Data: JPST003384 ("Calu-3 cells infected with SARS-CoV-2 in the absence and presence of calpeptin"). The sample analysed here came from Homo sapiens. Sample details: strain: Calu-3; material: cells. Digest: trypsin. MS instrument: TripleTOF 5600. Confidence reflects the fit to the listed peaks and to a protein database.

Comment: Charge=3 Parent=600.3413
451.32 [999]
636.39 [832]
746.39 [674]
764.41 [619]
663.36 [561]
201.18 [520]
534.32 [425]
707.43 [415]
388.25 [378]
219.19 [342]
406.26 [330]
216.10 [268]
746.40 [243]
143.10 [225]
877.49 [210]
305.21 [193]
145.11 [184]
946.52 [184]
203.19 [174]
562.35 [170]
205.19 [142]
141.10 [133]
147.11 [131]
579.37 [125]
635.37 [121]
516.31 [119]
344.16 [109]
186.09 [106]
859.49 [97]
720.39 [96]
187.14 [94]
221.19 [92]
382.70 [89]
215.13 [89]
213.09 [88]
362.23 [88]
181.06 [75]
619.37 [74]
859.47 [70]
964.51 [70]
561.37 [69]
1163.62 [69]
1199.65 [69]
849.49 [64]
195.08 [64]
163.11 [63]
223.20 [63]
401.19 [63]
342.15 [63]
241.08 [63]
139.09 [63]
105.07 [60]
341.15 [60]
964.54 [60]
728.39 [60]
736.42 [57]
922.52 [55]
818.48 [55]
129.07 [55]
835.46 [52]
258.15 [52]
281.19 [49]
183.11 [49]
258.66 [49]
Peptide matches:
1) [iTRAQ8plex]-TQETLSQAGQK[iTRAQ8plex] (99%)
Precursor mass error: -1.4 ppm
Intensity explained: 56%
Bonds covered: 10 of 10
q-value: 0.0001
Species: Homo sapiens
Neutral mass: 1798.002 Da
Fragment matches: 451.32 = y1, 636.39 = y3, 764.41 = b4, 663.36 = b3, 534.32 = b2, 707.43 = y4, 406.26 = b1, 216.10 = internal-SQ, 746.40 = b4-H2O, 877.49 = b5, 305.21 = whole tag, 946.52 = b6-H2O, 562.35 = y2-NH3, 579.37 = y2, 635.37 = a3, 516.31 = b2-H2O, 859.49 = b5-H2O, 619.37 = y3-NH3, 964.51 = b6, 561.37 = y2-H2O, 1163.62 = b8, 849.49 = a5, 736.42 = a4, 922.52 = y6, 818.48 = y5-NH3